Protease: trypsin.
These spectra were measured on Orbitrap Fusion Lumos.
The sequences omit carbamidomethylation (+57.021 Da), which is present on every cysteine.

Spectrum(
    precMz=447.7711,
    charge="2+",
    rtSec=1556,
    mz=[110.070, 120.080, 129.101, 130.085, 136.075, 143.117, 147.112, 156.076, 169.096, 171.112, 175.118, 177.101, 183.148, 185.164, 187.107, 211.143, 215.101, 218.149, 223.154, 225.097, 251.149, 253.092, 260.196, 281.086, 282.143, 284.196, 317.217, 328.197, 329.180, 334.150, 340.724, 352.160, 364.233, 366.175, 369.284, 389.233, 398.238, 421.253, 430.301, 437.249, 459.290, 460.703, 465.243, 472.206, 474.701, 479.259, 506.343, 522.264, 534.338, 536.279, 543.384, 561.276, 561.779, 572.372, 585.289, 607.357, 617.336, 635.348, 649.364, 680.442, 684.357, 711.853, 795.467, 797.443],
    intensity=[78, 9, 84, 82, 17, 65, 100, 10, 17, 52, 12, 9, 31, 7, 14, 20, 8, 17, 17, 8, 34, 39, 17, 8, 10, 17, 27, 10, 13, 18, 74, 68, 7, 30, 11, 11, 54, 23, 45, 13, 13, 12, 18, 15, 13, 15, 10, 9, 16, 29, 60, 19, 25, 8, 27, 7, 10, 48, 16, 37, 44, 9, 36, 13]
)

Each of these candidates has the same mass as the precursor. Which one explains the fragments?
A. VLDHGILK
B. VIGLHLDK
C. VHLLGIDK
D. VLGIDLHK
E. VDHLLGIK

The answer is E. Count of matched b and y ions: 8 for A, 3 for B, 3 for C, 3 for D and 13 for E.

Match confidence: near certain
Fragment annotation:
110.07 imm H
129.10 y1-H2O
130.09 y1-NH3
143.12 int(LG-CO)
147.11 y1
171.11 int(LG)
187.11 a2
215.10 b2
223.15 int(HL-CO)
225.10 int(DH-CO)
251.15 int(HL)
253.09 int(DH)
260.20 y2
284.20 int(LLG)
317.22 y3
334.15 b3-H2O
340.72 y6(2+)
352.16 b3
364.23 int(HLL)
366.18 int(DHL)
389.23 y7-H2O(2+)
398.24 y7(2+)
421.25 int(HLLG)
430.30 y4
437.25 a4
465.24 b4
479.26 int(DHLL)
543.38 y5
607.36 a6
617.34 b6-H2O
635.35 b6
680.44 y6
795.47 y7